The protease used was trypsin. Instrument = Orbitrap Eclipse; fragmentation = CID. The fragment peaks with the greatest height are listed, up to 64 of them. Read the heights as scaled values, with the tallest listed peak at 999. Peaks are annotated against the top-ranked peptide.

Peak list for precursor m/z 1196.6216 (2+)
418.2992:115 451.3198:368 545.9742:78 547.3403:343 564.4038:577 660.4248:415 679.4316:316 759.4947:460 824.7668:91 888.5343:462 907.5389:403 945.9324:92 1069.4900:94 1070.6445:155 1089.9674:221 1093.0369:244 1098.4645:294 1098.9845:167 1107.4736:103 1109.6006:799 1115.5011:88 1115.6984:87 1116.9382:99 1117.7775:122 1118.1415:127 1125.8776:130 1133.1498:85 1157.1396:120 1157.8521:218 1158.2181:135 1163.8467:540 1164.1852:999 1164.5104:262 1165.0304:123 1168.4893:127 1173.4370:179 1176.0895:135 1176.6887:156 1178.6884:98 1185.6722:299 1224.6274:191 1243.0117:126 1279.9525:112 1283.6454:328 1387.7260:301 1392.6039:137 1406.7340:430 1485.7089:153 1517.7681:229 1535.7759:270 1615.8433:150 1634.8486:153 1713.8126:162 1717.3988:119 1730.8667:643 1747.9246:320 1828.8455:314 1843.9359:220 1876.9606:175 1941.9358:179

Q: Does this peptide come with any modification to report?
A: Yes, as follows: a TMTpro tag on the N-terminus, phosphorylation on S6 and a TMTpro tag on K15.

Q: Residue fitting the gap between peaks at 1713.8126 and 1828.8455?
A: The spacing of 115.0329 matches aspartate (D), whose residue mass is 115.0269.

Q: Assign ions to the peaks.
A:
- 451.3198: y1
- 564.4038: y2
- 679.4316: y3
- 907.5389: y5
- 1109.6006: y7
- 1224.6274: y8
- 418.2992: b1
- 547.3403: b2
- 660.4248: b3
- 759.4947: b4
- 888.5343: b5
- 1283.6454: b8
- 1485.7089: b10
- 1713.8126: b12
- 1828.8455: b13
- 1941.9358: b14
- 1406.7340: y10-H3PO4
- 1535.7759: y11-H3PO4
- 1634.8486: y12-H3PO4
- 1747.9246: y13-H3PO4
- 1876.9606: y14-H3PO4
- 1070.6445: b7-H3PO4
- 1185.6722: b8-H3PO4
- 1387.7260: b10-H3PO4
- 1615.8433: b12-H3PO4
- 1730.8667: b13-H3PO4
- 1843.9359: b14-H3PO4

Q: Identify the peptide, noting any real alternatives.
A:
1. (tmtpro)-LELVES(ph)LDSDEVDLK(tmtpro) (0.99)